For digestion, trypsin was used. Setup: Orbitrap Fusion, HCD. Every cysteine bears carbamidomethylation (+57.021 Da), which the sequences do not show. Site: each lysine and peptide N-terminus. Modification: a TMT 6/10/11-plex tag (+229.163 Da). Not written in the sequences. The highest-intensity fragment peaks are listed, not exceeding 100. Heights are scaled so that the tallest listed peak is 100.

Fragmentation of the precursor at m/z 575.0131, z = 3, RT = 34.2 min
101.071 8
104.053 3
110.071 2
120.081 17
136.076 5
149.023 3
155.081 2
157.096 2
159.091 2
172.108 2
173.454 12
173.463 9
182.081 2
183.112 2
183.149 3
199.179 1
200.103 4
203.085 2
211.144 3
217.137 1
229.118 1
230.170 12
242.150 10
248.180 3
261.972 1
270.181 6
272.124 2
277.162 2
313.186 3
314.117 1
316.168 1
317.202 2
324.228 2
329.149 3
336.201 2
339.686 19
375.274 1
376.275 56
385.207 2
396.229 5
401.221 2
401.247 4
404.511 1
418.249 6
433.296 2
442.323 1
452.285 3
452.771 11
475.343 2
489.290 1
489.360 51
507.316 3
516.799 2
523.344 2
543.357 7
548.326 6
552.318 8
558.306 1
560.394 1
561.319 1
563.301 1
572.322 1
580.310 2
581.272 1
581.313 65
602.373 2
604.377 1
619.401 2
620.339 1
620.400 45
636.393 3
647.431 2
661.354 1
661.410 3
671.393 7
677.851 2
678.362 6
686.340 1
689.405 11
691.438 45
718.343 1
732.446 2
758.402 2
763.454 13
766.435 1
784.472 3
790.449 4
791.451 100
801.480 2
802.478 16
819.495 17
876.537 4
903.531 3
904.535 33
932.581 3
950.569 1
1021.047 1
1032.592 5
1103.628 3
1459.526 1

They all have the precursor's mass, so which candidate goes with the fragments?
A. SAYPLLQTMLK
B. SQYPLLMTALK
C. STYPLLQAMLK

The peptide is STYPLLQAMLK (C). Counting the matched b and y ions gives 5 for A, 4 for B and 14 for C.

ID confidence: 99%
Fragment annotation: 101.07 is imm Q; 104.05 is imm M; 136.08 is imm Y; 172.11 is internal-QA-28; 183.15 is internal-PL-28; 200.10 is internal-QA; 203.09 is internal-AM; 211.14 is internal-PL; 230.17 is cleaved tag; 242.15 is internal-LQ; 313.19 is internal-LQA; 316.17 is internal-AML; 317.20 is b1; 324.23 is internal-PLL; 376.28 is y1; 418.25 is b2; 452.29 is internal-PLLQ; 489.36 is y2; 563.30 is b3-18; 581.31 is b3; 620.40 is y3; 678.36 is b4; 691.44 is y4; 763.45 is a5; 791.45 is b5; 819.50 is y5; 876.54 is a6; 904.54 is b6; 932.58 is y6; 1032.59 is b7; 1103.63 is b8